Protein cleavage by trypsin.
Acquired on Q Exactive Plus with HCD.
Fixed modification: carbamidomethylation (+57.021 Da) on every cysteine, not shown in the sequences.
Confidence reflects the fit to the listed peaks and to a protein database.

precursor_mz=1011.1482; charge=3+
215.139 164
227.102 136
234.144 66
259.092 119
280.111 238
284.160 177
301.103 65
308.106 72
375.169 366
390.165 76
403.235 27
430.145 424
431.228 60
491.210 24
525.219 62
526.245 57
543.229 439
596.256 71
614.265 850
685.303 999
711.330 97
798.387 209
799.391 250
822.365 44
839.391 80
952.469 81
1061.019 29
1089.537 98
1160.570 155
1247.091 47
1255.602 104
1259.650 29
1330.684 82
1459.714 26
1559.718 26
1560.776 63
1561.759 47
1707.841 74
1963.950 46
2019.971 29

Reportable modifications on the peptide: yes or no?
No, there is none to report.

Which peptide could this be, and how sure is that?
TICFPEYTGPSAFTEAVAHIQGQYESK
Confidence: near certain
Lower-ranked matches: none

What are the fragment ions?
b2 (215.139), y2 (234.144), b3 (375.169), internal PEY (390.165), y4 (526.245), y6 (711.330), y7-NH3 (822.365), y7 (839.391), y8 (952.469), y20(2+) (1061.019), y9 (1089.537), y10 (1160.570), y23-NH3(2+) (1247.091), y23(2+) (1255.602), y11 (1259.650), y12 (1330.684), y13 (1459.714), y14 (1560.776), y15 (1707.841), y19 (2019.971)

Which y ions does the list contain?
y2, y4, y6, y7, y8, y9, y10, y11, y12, y13, y14, y15, y19, y20 and y23.

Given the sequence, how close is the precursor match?
Computed m/z 1011.1429, giving +5.2 ppm error.

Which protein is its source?
Isoform Alpha-2 of Guanine nucleotide-binding protein G(o) subunit alpha (Gnao1, P18872-2), residues 285 to 311.

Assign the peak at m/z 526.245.
Peak m/z 526.245 -> y4: the last 4 residues (YESK), charge 1+.